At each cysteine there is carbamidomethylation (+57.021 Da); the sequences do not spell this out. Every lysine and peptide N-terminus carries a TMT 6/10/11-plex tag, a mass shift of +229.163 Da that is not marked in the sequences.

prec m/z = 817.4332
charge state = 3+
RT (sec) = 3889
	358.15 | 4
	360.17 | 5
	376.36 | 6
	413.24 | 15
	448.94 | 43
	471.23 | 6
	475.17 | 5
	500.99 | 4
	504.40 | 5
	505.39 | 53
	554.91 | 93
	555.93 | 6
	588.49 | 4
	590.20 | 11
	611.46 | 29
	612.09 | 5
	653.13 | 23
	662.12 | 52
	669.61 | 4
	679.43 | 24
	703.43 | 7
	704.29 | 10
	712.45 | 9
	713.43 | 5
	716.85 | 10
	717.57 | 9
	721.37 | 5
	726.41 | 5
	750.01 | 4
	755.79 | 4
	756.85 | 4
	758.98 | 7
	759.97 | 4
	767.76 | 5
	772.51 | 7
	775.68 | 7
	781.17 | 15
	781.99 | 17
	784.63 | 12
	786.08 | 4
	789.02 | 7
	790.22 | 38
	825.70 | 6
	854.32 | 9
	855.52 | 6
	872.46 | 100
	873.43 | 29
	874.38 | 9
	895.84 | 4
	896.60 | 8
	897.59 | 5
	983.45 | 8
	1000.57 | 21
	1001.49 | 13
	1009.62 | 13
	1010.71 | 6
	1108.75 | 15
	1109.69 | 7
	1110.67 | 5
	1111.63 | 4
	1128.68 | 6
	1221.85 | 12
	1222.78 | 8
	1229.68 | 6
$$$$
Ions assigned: 360.17 [y3 +GQR] | 590.20 [y5 +DD] | 704.29 [y6 +N] | 872.46 [y8 +PA] | 1000.57 [y9 +Q] | 1128.68 [y10 +Q] | 1229.68 [y11 +T] | 721.37 [y13^2+ +VL] | 712.45 [b6] | 896.60 [b8 +LA] | 448.94 [b8^2+] | 1009.62 [b9 +L] | 505.39 [b9^2+] | 1108.75 [b10 +V] | 554.91 [b10^2+] | 1221.85 [b11 +L] | 611.46 [b11^2+] | 662.12 [b12^2+ +T] | 790.22 [b14^2+ +QQ] | 983.45 [y9-NH3] | 653.13 [b12-H2O^2+] | 781.17 [b14-H2O^2+] | 713.43 [b6 M+1] | 873.43 [y8 M+1] | 897.59 [b8 M+1] | 1001.49 [y9 M+1] | 1010.71 [b9 M+1] | 1109.69 [b10 M+1] | 1222.78 [b11 M+1]
Top hit: APGADALALVLTQQPANDDGQR (near certain)
Mass error: +0.6 ppm
Share of listed intensity explained: 72%
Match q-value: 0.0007
Organism: Pelagomonas calceolata

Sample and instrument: Source species: Pelagomonas calceolata. Experimental condition: strain: CCMP1756; material: cells; medium: Aquil synthetic seawater; mixed conditions: iron replete, deplete and resupply at high and low light, day and night, plus pooled reference; fraction: 3. Digested with trypsin. The measurements used LTQ Orbitrap Velos as the mass spectrometer and CID for fragmentation. The fragment scans are low resolution (about ±0.5 m/z).